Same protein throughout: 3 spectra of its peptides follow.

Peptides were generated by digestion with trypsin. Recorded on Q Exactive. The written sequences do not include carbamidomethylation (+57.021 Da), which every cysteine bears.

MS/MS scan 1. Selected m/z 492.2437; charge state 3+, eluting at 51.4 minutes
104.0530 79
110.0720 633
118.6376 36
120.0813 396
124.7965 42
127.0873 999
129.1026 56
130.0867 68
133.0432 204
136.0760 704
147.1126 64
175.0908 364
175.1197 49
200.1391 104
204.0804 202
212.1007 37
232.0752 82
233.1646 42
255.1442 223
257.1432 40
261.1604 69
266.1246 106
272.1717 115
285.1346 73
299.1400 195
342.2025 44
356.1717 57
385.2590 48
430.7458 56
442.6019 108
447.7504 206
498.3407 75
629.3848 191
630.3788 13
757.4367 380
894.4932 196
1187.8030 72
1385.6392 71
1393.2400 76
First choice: AMCAFHQMLLPR
Certainty: 0.99
Close rivals: none close
Peak annotations: 175.1197 (y_1), 272.1717 (y_2), 385.2590 (y_3), 498.3407 (y_4), 629.3848 (y_5), 757.4367 (y_6), 894.4932 (y_7), 447.7504 (y_7++), 255.1442 (y_2-NH3), 175.0908 (a_2), 204.0804 (CA-CO internal), 232.0752 (CA internal), 266.1246 (HQ internal), 285.1346 (FH internal), 356.1717 (AFH internal), 104.0530 (imm. M), 110.0720 (imm. H), 120.0813 (imm. F), 133.0432 (imm. C(cam))

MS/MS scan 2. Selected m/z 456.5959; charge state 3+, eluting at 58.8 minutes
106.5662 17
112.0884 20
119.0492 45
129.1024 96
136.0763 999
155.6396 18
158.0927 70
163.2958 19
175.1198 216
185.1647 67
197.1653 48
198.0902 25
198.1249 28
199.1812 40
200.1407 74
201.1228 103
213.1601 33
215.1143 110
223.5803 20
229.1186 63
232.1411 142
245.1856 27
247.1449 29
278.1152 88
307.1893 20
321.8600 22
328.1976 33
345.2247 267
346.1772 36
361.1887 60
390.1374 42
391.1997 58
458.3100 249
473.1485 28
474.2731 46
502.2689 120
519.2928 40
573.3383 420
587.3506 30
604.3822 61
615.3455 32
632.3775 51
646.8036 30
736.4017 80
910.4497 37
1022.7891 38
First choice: KIYNIYDIIGR
Certainty: 0.99
Close rivals: none close
Peak annotations: 175.1198 (y_1), 232.1411 (y_2), 345.2247 (y_3), 458.3100 (y_4), 573.3383 (y_5), 736.4017 (y_6), 519.2928 (b_4), 632.3775 (b_5), 158.0927 (y_1-NH3), 215.1143 (y_2-NH3), 328.1976 (y_3-NH3), 502.2689 (b_4-NH3), 615.3455 (b_5-NH3), 604.3822 (a_5), 201.1228 (DI-CO internal), 229.1186 (DI internal), 278.1152 (YN internal), 391.1997 (IYN internal), 112.0884 (imm. R-NH3), 136.0763 (imm. Y)

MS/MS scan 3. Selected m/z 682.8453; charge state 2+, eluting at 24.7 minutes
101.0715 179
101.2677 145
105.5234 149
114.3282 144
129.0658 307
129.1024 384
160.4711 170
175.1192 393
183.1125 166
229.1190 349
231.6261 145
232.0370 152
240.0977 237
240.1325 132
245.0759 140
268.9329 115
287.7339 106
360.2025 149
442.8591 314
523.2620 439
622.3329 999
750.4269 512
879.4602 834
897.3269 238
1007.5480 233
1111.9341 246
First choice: LDEQEKVYANR
Certainty: 0.99
Close rivals: none close
Peak annotations: 175.1192 (y_1), 360.2025 (y_3), 523.2620 (y_4), 622.3329 (y_5), 750.4269 (y_6), 879.4602 (y_7), 229.1190 (b_2), 245.0759 (DE internal), 101.0715 (imm. Q)

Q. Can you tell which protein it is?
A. Glutaconyl-CoA decarboxylase subunit alpha (HMPREF9195_01433, A0AA87TER5, Treponema medium).

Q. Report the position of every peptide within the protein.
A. LDEQEKVYANR (153-163), KIYNIYDIIGR (318-328), AMCAFHQMLLPR (563-574).

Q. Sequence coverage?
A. Out of 585 residues, 34; that is 6%.